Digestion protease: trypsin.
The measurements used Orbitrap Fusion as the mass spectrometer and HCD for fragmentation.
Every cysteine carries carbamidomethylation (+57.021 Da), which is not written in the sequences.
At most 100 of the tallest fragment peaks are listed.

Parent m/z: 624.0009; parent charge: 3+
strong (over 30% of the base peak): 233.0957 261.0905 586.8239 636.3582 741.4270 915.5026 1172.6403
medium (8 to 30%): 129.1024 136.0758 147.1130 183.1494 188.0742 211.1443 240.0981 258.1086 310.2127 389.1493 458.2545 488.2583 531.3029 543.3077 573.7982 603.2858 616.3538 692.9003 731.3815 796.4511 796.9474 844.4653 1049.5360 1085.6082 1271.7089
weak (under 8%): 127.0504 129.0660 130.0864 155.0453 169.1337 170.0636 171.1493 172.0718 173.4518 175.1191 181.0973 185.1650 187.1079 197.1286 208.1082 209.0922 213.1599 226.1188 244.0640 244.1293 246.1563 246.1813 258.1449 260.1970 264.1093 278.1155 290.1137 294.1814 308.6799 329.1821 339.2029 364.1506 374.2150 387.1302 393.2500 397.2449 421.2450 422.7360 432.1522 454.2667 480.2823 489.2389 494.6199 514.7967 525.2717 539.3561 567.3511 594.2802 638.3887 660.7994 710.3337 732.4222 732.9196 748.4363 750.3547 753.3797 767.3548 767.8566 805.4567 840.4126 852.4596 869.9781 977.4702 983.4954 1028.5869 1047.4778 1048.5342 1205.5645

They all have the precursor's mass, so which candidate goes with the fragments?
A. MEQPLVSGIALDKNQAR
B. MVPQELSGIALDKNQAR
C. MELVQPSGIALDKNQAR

Candidate A, MEQPLVSGIALDKNQAR. Matches among the b and y ions: 25 for A, 18 for B and 20 for C.

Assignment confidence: very strong
Interpreted peaks: 741.4270 -> y14^2, 586.8239 -> y11^2, 915.5026 -> y8, 1172.6403 -> y11, 233.0957 -> a2, 261.0905 -> b2, 636.3582 -> y12^2, 796.9474 -> y15-NH3^2, 211.1443 -> int. PL, 731.3815 -> y6, 616.3538 -> y5, 796.4511 -> y15-H2O^2, 183.1494 -> int. PL-CO, 844.4653 -> y7, 389.1493 -> b3, 692.9003 -> y13^2, 1085.6082 -> y10, 310.2127 -> int. PLV, 1271.7089 -> y12, 543.3077 -> y10^2, 240.0981 -> int. EQ-H2O, 488.2583 -> y4, 258.1086 -> int. EQ, 458.2545 -> y8^2, 175.1191 -> y1, 185.1650 -> int. LV-CO, 494.6199 -> y14^3, 1028.5869 -> y9, 454.2667 -> int. PLVSG, 397.2449 -> int. PLVS, 567.3511 -> int. PLVSGI, 258.1449 -> int. SGI, 732.9196 -> y14-NH3^2, 732.4222 -> y14-H2O^2, 329.1821 -> int. SGIA, 805.4567 -> y15^2, 869.9781 -> y16^2, 422.7360 -> y7^2, 213.1599 -> int. LV, 226.1188 -> int. QP, 339.2029 -> int. QPL, 374.2150 -> y3, 187.1079 -> int. VS, 246.1563 -> y2, 244.1293 -> int. DK, 514.7967 -> y9^2, 308.6799 -> y5^2